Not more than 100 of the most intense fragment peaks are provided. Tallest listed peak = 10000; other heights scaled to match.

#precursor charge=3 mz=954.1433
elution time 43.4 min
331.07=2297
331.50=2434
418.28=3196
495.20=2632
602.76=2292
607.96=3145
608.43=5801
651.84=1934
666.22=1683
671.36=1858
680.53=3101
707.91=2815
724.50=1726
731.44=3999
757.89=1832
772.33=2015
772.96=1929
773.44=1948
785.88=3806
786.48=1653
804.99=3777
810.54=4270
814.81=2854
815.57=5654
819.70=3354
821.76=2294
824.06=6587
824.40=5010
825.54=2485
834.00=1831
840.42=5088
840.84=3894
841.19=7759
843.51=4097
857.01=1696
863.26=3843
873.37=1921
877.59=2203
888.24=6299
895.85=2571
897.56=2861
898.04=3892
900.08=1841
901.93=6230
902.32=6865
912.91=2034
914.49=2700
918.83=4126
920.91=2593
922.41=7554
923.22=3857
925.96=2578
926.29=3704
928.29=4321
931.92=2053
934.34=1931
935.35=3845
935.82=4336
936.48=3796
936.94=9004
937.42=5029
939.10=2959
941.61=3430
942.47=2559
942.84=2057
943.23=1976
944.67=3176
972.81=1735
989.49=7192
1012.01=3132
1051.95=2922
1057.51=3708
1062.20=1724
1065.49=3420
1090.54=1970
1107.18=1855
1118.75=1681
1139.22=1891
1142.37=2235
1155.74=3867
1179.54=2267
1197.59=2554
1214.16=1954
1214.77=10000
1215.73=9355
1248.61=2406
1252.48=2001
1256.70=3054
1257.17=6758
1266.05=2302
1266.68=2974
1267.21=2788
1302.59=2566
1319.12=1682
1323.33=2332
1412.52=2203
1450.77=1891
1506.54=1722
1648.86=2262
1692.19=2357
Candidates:
  PLSRPQYLQNGSAFSPQPSGGAMASPSK (80%)
Fragment matches: 331.07 is y_3, 418.28 is y_4, 495.20 is y_11^2+, 607.96 is y_13^2+, 671.36 is b_12^2+, 824.06 is b_15^2+, 936.94 is b_17^2+, 989.49 is y_11, 1057.51 is b_20^2+, 1155.74 is y_23^2+, 1179.54 is b_10-H2O, 1197.59 is b_10, 1214.77 is y_13, 1215.73 is y_13 iso1, 1266.05 is b_25^2+

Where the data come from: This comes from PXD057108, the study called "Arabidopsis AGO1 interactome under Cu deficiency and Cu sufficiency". Organism: Arabidopsis thaliana. enzyme=trypsin. Mass spectrometer: Orbitrap Fusion. Fragmentation method: CID. Low-resolution MS/MS; allow 0.5 m/z on fragment masses.